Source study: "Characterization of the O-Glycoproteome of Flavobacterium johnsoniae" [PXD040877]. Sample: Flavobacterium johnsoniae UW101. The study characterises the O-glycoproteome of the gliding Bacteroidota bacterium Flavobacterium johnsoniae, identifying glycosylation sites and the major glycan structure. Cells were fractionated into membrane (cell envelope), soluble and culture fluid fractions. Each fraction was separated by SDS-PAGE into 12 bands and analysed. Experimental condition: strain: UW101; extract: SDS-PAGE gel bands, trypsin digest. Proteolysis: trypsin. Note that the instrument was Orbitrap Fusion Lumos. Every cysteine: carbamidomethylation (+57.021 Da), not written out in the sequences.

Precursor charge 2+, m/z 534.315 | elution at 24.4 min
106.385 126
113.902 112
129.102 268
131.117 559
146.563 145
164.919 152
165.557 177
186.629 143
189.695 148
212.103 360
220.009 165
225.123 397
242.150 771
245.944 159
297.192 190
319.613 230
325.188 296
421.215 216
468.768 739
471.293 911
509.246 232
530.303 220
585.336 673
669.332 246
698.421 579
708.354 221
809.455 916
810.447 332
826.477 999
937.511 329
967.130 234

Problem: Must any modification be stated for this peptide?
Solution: No reportable modification.

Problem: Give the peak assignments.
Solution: 129.102 (y(1)-H2O+), 212.103 (int(NP)), 225.123 (b(2)-NH3+), 242.150 (b(2)+), 325.188 (int(INP)), 471.293 (y(4)+), 585.336 (y(5)+), 698.421 (y(6)+), 809.455 (y(7)-NH3+), 826.477 (y(7)+), 937.511 (y(8)-NH3+)

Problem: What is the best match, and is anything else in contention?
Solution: IQQINPNIK (prob. 99%)

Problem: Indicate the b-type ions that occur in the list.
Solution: b2.